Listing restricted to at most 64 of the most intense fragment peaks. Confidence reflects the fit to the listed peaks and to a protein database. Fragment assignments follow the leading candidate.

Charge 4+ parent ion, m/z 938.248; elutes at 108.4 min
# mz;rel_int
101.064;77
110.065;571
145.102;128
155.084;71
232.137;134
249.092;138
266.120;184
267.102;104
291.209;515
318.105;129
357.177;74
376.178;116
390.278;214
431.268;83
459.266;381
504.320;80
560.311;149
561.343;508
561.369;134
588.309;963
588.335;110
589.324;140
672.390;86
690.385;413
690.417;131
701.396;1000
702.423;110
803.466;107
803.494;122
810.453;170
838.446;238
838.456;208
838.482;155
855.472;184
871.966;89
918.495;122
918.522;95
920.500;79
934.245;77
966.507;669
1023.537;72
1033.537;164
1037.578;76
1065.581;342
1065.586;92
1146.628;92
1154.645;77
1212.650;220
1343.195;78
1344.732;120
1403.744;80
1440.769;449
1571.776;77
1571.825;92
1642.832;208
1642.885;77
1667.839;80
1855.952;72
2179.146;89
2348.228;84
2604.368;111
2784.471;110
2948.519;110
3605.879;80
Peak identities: b1 = 232.137; internal LNE = 357.177; y2 = 390.278; a3 = 431.268; b3 = 459.266; y3 = 504.320; y4 = 561.343; b4 = 588.309; y5-H2O = 672.390; y5 = 690.385; b5 = 701.396; y6 = 803.466; a6 = 810.453; b6 = 838.456; y7 = 918.495; b7 = 966.507; y8 = 1033.537; b8 = 1065.581; y9 = 1146.628; b9 = 1212.650; y23²⁺ = 1343.195; b11 = 1440.769; b12 = 1571.825; b13 = 1642.832; y14 = 1667.839; y19 = 2179.146; b19 = 2348.228; b22 = 2604.368; y24 = 2784.471
Top hit: [+144.1021]-SLNELHQVFLDMAVLVEHQGAQLDDIEGNVK[+144.1021]
How sure: confident, 99%
Chemical formula: C159[13C]6H265N43[15N]2O52S
Calculated mass: 3748.9338 Da
Matched intensity: 61%
Bonds covered: 21 of 30
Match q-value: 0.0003
Measured neutral mass: 3748.963 Da
Residues the ladder does not order: L2-N3, L10-D11, V14-E17, H18-Q19, G20-Q22, V30-K31

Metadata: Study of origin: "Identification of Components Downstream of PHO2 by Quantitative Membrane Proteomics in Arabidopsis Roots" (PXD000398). Species: Arabidopsis thaliana. The sample was digested using trypsin. Instrument of acquisition: TripleTOF 5600.